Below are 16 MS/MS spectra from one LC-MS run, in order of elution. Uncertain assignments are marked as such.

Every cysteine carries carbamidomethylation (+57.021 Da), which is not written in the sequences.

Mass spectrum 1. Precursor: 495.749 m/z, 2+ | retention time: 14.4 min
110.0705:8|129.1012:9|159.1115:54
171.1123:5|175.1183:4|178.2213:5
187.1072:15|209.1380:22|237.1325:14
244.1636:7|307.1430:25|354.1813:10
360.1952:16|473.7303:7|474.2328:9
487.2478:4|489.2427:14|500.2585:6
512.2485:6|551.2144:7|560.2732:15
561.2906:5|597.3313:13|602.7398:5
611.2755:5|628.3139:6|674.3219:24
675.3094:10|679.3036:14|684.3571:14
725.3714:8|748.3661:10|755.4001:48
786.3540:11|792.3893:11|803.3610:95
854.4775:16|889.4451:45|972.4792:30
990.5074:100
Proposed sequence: TPLKEDCK
Probability correct: 0.99
Lower-ranked matches: n/a
Chemical formula: C41H71N11O15S | Measured neutral mass: 989.483 Da | Stretches of unproven order: E5-D6, C7-K8
Ions assigned:
307.1430 y2
551.2144 y4
679.3036 y5
792.3893 y6
889.4451 y7
684.3571 b6
129.1012 y1-H2O
171.1123 a2

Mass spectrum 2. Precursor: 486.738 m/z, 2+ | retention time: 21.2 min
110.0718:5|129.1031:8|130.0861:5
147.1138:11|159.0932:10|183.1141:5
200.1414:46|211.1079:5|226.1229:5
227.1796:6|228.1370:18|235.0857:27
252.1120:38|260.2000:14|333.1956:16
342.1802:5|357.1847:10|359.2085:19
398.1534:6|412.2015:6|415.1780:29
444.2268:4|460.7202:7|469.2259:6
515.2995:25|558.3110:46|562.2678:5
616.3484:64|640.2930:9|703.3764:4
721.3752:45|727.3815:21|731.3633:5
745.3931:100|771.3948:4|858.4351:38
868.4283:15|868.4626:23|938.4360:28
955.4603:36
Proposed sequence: NHYPQWK
Probability correct: 0.99
Lower-ranked matches: n/a
Chemical formula: C46H61N13O11 | Protein match: Hexamethylene bisacetamide inducible, isoform B (Hexim, Q8INF6) | Protein's organism: Drosophila melanogaster | Measured neutral mass: 971.461 Da | Stretches of unproven order: P4-Q5
Ions assigned:
147.1138 y1
333.1956 y2
558.3110 y4
721.3752 y5
858.4351 y6
252.1120 b2
415.1780 b3
640.2930 b5
129.1031 y1-H2O
130.0861 y1-NH3
444.2268 y3-NH3
235.0857 b2-NH3
398.1534 b3-NH3
412.2015 int PQW
110.0718 imm. H
159.0932 imm. W

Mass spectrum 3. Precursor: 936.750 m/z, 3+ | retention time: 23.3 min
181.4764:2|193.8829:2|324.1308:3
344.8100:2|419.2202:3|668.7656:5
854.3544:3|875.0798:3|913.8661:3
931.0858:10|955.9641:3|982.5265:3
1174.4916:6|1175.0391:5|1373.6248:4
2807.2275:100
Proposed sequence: DAHHHGEDGEHNVEFDHEAIIGNTK
Probability correct: 0.60
Lower-ranked matches: n/a
Measured neutral mass: 2807.228 Da
Ions assigned:
419.2202 y4
982.5265 y9
324.1308 b3
668.7656 b12²⁺
913.8661 b16²⁺
931.0858 precursor-NH3³⁺

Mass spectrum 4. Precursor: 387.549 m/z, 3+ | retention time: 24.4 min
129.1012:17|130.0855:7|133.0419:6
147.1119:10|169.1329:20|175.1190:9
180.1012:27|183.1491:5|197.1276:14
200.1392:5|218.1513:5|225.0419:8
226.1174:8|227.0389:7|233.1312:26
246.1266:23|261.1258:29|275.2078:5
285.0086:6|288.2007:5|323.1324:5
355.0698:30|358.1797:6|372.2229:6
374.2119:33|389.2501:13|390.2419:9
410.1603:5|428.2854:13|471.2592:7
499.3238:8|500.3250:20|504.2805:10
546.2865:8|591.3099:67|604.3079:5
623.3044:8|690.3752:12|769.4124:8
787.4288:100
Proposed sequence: LM[+15.9949]LPVSDNKK
Probability correct: 0.99
Lower-ranked matches: n/a
Chemical formula: C50H89N13O16S | Measured neutral mass: 1159.625 Da | Stretches of unproven order: L1-M2
Ions assigned:
147.1119 y1
275.2078 y2
389.2501 y3
504.2805 y4
591.3099 y5
690.3752 y6
787.4288 y7
261.1258 b2
374.2119 b3
471.2592 b4
129.1012 y1-H2O
130.0855 y1-NH3
372.2229 y3-NH3
769.4124 y7-H2O
197.1276 b2-CH4SO
233.1312 a2
358.1797 int M[+15.9949]LP

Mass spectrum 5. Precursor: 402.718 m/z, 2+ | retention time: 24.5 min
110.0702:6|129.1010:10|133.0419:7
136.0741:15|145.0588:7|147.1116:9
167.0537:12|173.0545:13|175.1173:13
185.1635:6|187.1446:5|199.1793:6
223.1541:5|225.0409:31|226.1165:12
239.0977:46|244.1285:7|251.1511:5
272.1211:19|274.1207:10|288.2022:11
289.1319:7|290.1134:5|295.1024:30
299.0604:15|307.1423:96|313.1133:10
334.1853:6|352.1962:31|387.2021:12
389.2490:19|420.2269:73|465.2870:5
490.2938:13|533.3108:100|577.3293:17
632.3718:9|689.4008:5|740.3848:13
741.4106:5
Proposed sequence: DGVILCK
Probability correct: 0.99
Lower-ranked matches: n/a
Chemical formula: C34H61N9O11S | Protein match: Transgelin (Chd64, Q9VZI1) | Protein's organism: Drosophila melanogaster | Measured neutral mass: 803.421 Da | Stretches of unproven order: none
Ions assigned:
147.1116 y1
307.1423 y2
420.2269 y3
533.3108 y4
632.3718 y5
689.4008 y6
173.0545 b2
272.1211 b3
129.1010 y1-H2O
289.1319 y2-H2O
290.1134 y2-NH3
145.0588 a2
244.1285 a3
274.1207 int LC
387.2021 int ILC
133.0419 imm. C(cam)
Another precursor seems to contribute: ITHIYSTTLR/3 at m/z 402.23, with y1 175.1173, y2 288.2022, b3 352.1962, y3 389.2490, y4 490.2938, y5 577.3293, y6 740.3848

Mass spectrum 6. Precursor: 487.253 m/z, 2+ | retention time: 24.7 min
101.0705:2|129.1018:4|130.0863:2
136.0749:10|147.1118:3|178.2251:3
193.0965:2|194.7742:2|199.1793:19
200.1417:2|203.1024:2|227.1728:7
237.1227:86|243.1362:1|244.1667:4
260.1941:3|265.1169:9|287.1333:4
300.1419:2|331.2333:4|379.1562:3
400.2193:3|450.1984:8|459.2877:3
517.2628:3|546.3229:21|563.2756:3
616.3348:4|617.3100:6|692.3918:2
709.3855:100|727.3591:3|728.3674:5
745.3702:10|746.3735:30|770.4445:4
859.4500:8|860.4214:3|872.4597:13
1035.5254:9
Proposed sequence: TYYSQALK
Probability correct: 0.99
Lower-ranked matches: n/a
Chemical formula: C45H68N10O14 | Protein match: ER membrane protein complex subunit 2 (EMC2B, Q9VEQ2) | Protein's organism: Drosophila melanogaster | Measured neutral mass: 972.491 Da | Stretches of unproven order: none
Ions assigned:
147.1118 y1
260.1941 y2
331.2333 y3
459.2877 y4
546.3229 y5
709.3855 y6
872.4597 y7
265.1169 b2
129.1018 y1-H2O
130.0863 y1-NH3
237.1227 a2
287.1333 int SQA
400.2193 int SQAL
450.1984 int YSQA
101.0705 imm. Q
136.0749 imm. Y

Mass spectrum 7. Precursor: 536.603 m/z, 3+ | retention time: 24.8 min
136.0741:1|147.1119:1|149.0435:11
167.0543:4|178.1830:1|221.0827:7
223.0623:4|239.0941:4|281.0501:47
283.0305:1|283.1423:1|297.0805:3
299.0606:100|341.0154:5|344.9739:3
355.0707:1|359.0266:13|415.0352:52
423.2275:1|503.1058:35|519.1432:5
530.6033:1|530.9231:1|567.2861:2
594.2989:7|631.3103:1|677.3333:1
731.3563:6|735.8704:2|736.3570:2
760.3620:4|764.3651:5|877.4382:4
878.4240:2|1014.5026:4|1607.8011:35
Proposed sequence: HGNTALHLSCIAGEK
Probability correct: 0.90
Lower-ranked matches: n/a
Chemical formula: C67H110N22O22S | Measured neutral mass: 1606.787 Da | Stretches of unproven order: G2-L6, C10-E14
Ions assigned:
147.1119 y1
677.3333 y6
764.3651 y7
877.4382 y8
1014.5026 y9
735.8704 y14²⁺
594.2989 b6
731.3563 b7
530.6033 precursor-H2O³⁺
530.9231 precursor-NH3³⁺
1607.8011 precursor

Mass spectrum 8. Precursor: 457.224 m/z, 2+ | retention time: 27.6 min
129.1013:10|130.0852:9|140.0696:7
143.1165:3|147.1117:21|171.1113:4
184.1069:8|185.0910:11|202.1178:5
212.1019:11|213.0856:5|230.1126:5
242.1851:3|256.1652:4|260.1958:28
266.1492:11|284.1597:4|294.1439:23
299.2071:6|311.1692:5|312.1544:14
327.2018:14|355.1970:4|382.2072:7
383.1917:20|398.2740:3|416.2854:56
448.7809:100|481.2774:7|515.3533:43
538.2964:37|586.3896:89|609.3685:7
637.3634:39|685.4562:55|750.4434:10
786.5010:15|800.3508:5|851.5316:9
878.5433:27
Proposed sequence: INDYFNK
Probability correct: 0.85
Lower-ranked matches: n/a
Chemical formula: C42H60N10O13 | Measured neutral mass: 912.433 Da | Stretches of unproven order: N2-N6
Ions assigned:
147.1117 y1
800.3508 y6
129.1013 y1-H2O
130.0852 y1-NH3

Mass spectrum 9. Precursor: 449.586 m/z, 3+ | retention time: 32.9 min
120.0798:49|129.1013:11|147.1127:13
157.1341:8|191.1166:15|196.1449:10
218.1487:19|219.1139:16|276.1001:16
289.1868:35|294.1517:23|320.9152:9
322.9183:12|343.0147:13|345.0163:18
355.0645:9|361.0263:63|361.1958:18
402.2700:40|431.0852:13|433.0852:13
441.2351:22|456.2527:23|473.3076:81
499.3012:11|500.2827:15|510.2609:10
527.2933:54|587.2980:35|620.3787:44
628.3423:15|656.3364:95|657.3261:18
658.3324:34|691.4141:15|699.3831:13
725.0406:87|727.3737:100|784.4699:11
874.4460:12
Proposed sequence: IRGEAEAFAIAAK
Probability correct: 0.99
Lower-ranked matches: n/a
Chemical formula: C60H99N17O18 | Protein match: Flotillin-1 (Flo1, O61491) | Protein's organism: Drosophila melanogaster | Measured neutral mass: 1345.736 Da | Stretches of unproven order: I1-E4
Ions assigned:
147.1127 y1
218.1487 y2
289.1868 y3
402.2700 y4
473.3076 y5
620.3787 y6
691.4141 y7
456.2527 b4
527.2933 b5
656.3364 b6
727.3737 b7
874.4460 b8
129.1013 y1-H2O
499.3012 a5
628.3423 a6
191.1166 int AF-CO
219.1139 int AF
120.0798 imm. F

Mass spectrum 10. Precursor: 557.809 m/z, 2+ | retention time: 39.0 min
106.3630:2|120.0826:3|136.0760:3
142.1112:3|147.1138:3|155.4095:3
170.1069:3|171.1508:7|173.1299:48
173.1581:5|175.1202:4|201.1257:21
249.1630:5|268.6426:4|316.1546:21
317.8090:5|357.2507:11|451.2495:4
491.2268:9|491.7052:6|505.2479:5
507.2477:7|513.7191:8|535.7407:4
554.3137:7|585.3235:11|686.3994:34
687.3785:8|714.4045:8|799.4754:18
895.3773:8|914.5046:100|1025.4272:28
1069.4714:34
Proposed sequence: SLDITNNPLK
Probability correct: 0.90
Lower-ranked matches: n/a
Chemical formula: C48H83N13O17 | Measured neutral mass: 1113.603 Da | Stretches of unproven order: S1-L2, I4-N7, P8-L9
Ions assigned:
147.1138 y1
357.2507 y3
799.4754 y7
914.5046 y8
201.1257 b2
316.1546 b3
173.1299 a2

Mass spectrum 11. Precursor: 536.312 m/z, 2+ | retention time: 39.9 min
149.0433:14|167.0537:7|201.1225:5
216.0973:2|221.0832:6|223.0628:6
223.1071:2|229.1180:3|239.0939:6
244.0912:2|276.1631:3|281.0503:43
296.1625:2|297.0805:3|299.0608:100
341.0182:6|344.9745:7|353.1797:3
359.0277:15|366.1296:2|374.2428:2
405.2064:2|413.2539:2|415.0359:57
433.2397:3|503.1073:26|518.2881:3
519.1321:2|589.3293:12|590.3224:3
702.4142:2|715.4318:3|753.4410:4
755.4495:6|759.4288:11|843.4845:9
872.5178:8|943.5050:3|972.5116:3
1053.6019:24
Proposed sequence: QALGIALETR
Probability correct: 0.90
Lower-ranked matches: n/a
Chemical formula: C46H82N14O15 | Protein match: 26S proteasome non-ATPase regulatory subunit 1 (Rpn2, Q9V3P6) | Protein's organism: Drosophila melanogaster | Measured neutral mass: 1070.609 Da | Stretches of unproven order: Q1-A2, T9-R10
Ions assigned:
276.1631 y2
405.2064 y3
518.2881 y4
589.3293 y5
702.4142 y6
759.4288 y7
872.5178 y8
296.1625 b3-NH3
353.1797 b4-NH3

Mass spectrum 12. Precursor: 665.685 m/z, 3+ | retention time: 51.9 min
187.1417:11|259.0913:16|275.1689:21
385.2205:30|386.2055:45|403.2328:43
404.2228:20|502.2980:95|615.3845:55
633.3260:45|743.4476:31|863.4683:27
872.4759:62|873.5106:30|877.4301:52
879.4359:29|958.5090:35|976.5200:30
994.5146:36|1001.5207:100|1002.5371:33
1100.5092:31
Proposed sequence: LTGPDGPVGTVEEQIVQQK
Probability correct: 0.90
Lower-ranked matches: n/a
Chemical formula: C86H143N23O31 | Measured neutral mass: 1994.033 Da | Stretches of unproven order: L1-V11, Q18-K19
Ions assigned:
275.1689 y2
403.2328 y3
502.2980 y4
615.3845 y5
743.4476 y6
872.4759 y7
1001.5207 y8
994.5146 b11
385.2205 y3-H2O
386.2055 y3-NH3
877.4301 b10-H2O
976.5200 b11-H2O
187.1417 a2
259.0913 int EE

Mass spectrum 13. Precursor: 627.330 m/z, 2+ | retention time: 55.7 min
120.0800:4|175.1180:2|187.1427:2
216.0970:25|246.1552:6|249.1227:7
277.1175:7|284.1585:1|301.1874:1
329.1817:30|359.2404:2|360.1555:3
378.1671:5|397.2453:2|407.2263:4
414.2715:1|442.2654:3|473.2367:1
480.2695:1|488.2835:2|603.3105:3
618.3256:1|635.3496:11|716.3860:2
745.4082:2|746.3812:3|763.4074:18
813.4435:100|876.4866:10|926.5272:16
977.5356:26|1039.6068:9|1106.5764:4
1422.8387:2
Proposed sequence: FETLQFEIAR
Probability correct: 0.99
Lower-ranked matches: n/a
Chemical formula: C58H88N14O17 | Protein match: Regulatory protein zeste (prod, Q7JNE1) | Protein's organism: Drosophila melanogaster | Measured neutral mass: 1252.645 Da | Stretches of unproven order: none
Ions assigned:
175.1180 y1
246.1552 y2
359.2404 y3
488.2835 y4
635.3496 y5
763.4074 y6
876.4866 y7
977.5356 y8
1106.5764 y9
277.1175 b2
378.1671 b3
745.4082 y6-H2O
746.3812 y6-NH3
480.2695 y8-H2O²⁺
360.1555 b3-H2O
473.2367 b4-H2O
249.1227 a2
618.3256 precursor-H2O²⁺
120.0800 imm. F
Another precursor seems to contribute: TNIIPIIEDAR/2 at m/z 627.86, with b2 216.0970, b3 329.1817, b4 442.2654, y5 603.3105, y7 813.4435, y8 926.5272, y9 1039.6068

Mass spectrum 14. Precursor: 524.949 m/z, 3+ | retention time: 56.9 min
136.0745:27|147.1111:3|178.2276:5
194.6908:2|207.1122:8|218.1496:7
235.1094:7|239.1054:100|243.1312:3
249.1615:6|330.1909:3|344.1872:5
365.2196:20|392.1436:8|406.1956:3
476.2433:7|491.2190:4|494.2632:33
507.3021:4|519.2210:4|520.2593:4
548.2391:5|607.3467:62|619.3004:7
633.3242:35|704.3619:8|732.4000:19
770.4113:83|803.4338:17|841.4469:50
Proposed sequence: IKDFEVAYIEFAK
Probability correct: 0.99
Lower-ranked matches: n/a
Chemical formula: C76H113N15O21 | Protein match: La protein homolog (La, P40796) | Protein's organism: Drosophila melanogaster | Measured neutral mass: 1571.825 Da | Stretches of unproven order: I1-E5
Ions assigned:
147.1111 y1
218.1496 y2
365.2196 y3
494.2632 y4
607.3467 y5
770.4113 y6
841.4469 y7
633.3242 b5
732.4000 b6
803.4338 b7
207.1122 int AY-CO
235.1094 int AY
392.1436 int DFE
406.1956 int YIE
491.2190 int DFEV
136.0745 imm. Y

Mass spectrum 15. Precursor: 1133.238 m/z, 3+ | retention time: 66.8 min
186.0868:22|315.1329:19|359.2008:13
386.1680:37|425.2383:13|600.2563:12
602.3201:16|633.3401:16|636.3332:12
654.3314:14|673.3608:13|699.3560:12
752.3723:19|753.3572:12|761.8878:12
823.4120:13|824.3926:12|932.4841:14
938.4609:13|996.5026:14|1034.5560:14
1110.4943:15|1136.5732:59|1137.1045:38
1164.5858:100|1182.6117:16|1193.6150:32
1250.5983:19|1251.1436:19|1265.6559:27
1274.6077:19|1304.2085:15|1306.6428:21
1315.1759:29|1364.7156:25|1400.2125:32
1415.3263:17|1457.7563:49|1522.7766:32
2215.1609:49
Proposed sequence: NAEAVDGLQDLGFGFIEVGTVTPAAQEGNPKPR
Probability correct: 0.90
Lower-ranked matches: n/a
Chemical formula: C149H233N41O50 | Protein match: Dihydroorotate dehydrogenase (quinone), mitochondrial (Dhod, P32748) | Protein's organism: Drosophila melanogaster | Measured neutral mass: 3396.692 Da | Stretches of unproven order: N1-A2, V5-D6, G7-L11, G14-F15, I16-V18, G19-T20, P23-A24, A25-R33
Ions assigned:
996.5026 y9
1164.5858 y11
1265.6559 y12
633.3401 y12²⁺
1364.7156 y13
1522.7766 y15
761.8878 y15²⁺
932.4841 y18²⁺
1034.5560 y20²⁺
2215.1609 y21
1136.5732 y22²⁺
186.0868 b2
315.1329 b3
386.1680 b4
600.2563 b6
752.3723 b8-H2O

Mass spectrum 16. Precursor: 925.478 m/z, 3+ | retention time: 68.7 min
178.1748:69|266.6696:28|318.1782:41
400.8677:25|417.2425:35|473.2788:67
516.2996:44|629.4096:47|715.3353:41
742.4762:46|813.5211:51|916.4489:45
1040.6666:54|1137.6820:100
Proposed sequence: LETWLAELDSYSDNPNIAIIVVGNK
Probability correct: 0.90
Lower-ranked matches: n/a
Chemical formula: C125H196N30O41 | Protein match: Rab-related protein 4 (Rab18, O18337) | Protein's organism: Drosophila melanogaster | Measured neutral mass: 2773.412 Da | Stretches of unproven order: L1-N14, N16-I17, I20-V21, G23-K25
Ions assigned:
318.1782 y3
417.2425 y4
629.4096 y6
742.4762 y7
813.5211 y8
1040.6666 y10
1137.6820 y11

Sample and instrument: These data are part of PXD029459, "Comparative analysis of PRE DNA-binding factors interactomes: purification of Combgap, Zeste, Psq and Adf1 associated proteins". Sample from Drosophila melanogaster. Affinity purification coupled to mass spectrometry was used to identify proteins associated with four Polycomb Response Element DNA-binding factors (Combgap, Psq, Zeste and Adf1) in Drosophila. Nuclear extracts from S2 cells were immunoprecipitated with polyclonal antibodies against each factor or with non-immune rabbit IgG as a control, each in triplicate. Conditions of this sample: strain: S2 cells; material: nuclear extract; extract: immunoprecipitation eluate. enzyme=trypsin. Data acquired on Orbitrap Fusion Lumos.